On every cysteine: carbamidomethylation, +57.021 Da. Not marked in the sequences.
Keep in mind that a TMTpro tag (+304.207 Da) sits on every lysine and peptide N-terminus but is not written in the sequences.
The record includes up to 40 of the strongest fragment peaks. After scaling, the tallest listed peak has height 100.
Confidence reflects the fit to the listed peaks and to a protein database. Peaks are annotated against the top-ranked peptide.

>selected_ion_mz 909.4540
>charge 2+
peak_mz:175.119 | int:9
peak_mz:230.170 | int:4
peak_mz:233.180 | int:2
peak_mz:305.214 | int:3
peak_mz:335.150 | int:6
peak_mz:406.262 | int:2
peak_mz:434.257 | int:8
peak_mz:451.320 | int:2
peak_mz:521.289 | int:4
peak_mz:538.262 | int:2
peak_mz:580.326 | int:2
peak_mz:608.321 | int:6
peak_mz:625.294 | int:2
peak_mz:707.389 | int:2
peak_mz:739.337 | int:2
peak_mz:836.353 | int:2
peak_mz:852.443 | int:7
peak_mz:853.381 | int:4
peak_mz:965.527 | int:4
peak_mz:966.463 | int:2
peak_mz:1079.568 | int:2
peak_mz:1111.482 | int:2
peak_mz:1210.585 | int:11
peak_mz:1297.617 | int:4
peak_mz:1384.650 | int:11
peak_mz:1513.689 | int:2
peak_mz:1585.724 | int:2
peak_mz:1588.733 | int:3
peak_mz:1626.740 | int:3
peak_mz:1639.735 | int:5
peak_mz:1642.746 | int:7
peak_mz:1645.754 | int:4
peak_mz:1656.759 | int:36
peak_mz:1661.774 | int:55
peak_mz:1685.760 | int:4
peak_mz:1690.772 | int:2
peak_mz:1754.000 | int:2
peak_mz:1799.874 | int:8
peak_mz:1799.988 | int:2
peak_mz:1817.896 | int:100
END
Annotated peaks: 1817.896 -> p | 1210.585 -> y10 | 1384.650 -> y12 | 175.119 -> y1 | 434.257 -> b1 | 852.443 -> b5 | 608.321 -> b3 | 1297.617 -> y11 | 965.527 -> b6 | 521.289 -> b2 | 853.381 -> y7 | 305.214 -> cleaved tag | 406.262 -> a1 | 580.326 -> a3 | 1079.568 -> b7 | 739.337 -> y6 | 966.463 -> y8 | 625.294 -> y5 | 538.262 -> y4 | 836.353 -> y7-NH3
Ranking:
- ESSPFINNSSFER: secure, 99%
Cleavages seen: 9 of 12
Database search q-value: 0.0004
Source protein: Solute carrier family 12 member 7 isoform X1 (SLC12A7, A0A9F2QW73)
Protein's organism: Python bivittatus
Measured neutral mass: 1816.893 Da
Residues whose order the peaks leave open: P4-F5, S10-E12

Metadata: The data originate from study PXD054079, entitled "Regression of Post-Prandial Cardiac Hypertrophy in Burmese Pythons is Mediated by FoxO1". The sample comes from Python bivittatus. The sample: material: heart ventricle tissue; mixed: pooled feeding timepoints (TMT multiplex). For digestion, trypsin was used. Analysis was carried out on Q Exactive HF-X. Fragments with a clear isotope pattern were recalculated as singly charged ions.